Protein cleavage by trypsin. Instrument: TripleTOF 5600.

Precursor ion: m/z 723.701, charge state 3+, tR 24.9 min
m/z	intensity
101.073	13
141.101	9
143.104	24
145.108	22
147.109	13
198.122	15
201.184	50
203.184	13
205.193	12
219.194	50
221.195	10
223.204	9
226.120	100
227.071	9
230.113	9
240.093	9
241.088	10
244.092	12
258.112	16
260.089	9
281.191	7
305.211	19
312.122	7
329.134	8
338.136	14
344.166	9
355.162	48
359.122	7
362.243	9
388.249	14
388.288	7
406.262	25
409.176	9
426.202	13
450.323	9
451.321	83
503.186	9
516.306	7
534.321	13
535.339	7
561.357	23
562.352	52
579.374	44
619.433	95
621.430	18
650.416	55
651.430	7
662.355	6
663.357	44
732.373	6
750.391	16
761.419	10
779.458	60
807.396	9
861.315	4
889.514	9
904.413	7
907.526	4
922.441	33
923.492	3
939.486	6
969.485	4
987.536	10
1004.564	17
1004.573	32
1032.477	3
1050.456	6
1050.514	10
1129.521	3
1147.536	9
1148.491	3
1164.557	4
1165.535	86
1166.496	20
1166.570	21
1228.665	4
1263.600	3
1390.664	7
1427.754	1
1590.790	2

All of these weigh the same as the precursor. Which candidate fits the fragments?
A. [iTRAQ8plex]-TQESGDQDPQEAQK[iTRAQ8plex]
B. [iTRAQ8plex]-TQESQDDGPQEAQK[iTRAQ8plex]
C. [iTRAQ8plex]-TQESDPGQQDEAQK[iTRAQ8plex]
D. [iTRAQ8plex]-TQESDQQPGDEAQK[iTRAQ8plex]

A ([iTRAQ8plex]-TQESGDQDPQEAQK[iTRAQ8plex]). In terms of matched b and y ions, the counts are 14 for A, 12 for B, 10 for C and 9 for D.

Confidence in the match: 99%
Peak identities: b8 (1165.535), y1 (451.321), y4 (779.458), y3 (650.416), y2-NH3 (562.352), PQE internal (355.162), y2 (579.374), b3 (663.357), b6 (922.441), b1 (406.262), tag ion (305.211), y6 (1004.564), b4 (750.391), b2 (534.321), PQEA internal (426.202), b7 (1050.514), y6-NH3 (987.536), SGD internal (260.089), y5-H2O (889.514), b8-H2O (1147.536), DQD internal (359.122), b2-H2O (516.306), b10 (1390.664), b4-H2O (732.373), y5 (907.526), b8-NH3 (1148.491), b7-H2O (1032.477)